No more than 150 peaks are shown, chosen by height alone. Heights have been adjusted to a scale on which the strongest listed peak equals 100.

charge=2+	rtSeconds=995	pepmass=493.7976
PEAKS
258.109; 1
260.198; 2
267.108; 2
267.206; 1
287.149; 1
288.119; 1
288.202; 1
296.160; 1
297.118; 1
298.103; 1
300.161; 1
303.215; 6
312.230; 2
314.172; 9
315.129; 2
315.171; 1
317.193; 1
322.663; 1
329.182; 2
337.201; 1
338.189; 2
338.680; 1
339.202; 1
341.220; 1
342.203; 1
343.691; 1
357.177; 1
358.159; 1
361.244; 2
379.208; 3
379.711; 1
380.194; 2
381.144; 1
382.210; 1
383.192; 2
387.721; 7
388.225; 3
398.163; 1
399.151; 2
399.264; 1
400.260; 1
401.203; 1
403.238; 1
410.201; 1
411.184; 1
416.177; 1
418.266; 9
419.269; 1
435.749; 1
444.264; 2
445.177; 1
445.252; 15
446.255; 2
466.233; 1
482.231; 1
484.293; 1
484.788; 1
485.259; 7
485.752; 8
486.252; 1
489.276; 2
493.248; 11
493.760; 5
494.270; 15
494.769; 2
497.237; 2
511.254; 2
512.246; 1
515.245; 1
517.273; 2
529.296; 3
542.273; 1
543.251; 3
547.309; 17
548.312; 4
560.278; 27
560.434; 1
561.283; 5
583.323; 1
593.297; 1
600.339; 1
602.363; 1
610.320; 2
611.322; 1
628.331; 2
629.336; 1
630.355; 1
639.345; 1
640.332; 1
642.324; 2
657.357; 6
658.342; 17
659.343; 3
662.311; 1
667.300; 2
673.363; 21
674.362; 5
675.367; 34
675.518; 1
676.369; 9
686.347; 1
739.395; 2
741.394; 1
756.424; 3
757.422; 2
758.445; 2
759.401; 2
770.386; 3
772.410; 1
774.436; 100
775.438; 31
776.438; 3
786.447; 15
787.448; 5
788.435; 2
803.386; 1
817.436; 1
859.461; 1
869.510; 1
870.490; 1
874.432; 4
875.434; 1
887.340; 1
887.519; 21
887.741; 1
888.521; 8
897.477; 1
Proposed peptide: VLVQEGTLK
Probability: 99%
Modified residues: none
Formula: C44H79N11O14
Calculated mass: 985.5808 Da
Precursor error: -0.2 ppm
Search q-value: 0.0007
Measured neutral mass: 985.581 Da
Specificity: one end was not made by the enzyme
Residues the ladder does not order: L8-K9
What each peak is:
  260.198 y2
  361.244 y3
  418.266 y4
  547.309 y5
  675.367 y6
  338.189 y6(2+)
  774.436 y7
  387.721 y7(2+)
  887.519 y8
  444.264 y8(2+)
  312.230 b3
  400.260 y4-18
  529.296 y5-18
  657.357 y6-18
  658.342 y6-17
  329.182 y6-18(2+)
  756.424 y7-18
  379.208 y7-17(2+)
  869.510 y8-18
  870.490 y8-17
  435.749 y8-17(2+)
  484.788 precursor-18(2+)
  258.109 int(QE)
  288.119 int(EGT)
  297.118 int(QEG-18)
  315.129 int(QEG)
  341.220 int(LVQ)
  357.177 int(VQE)
  401.203 int(EGTL)
  416.177 int(QEGT)
  379.711 y7-17(2+) M+1
  388.225 y7(2+) M+1
  419.269 y4 M+1
  548.312 y5 M+1
  659.343 y6-17 M+1
  676.369 y6 M+1
  757.422 y7-18 M+1
  775.438 y7 M+1
  776.438 y7 M+2
  888.521 y8 M+1

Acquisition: The sample derives from Myxococcus xanthus DK 1622. Recorded for this sample: strain: DK1622 background; material: cells. Enzyme used for proteolysis: trypsin. The instrument was Orbitrap Exploris 480, and the fragmentation method was HCD.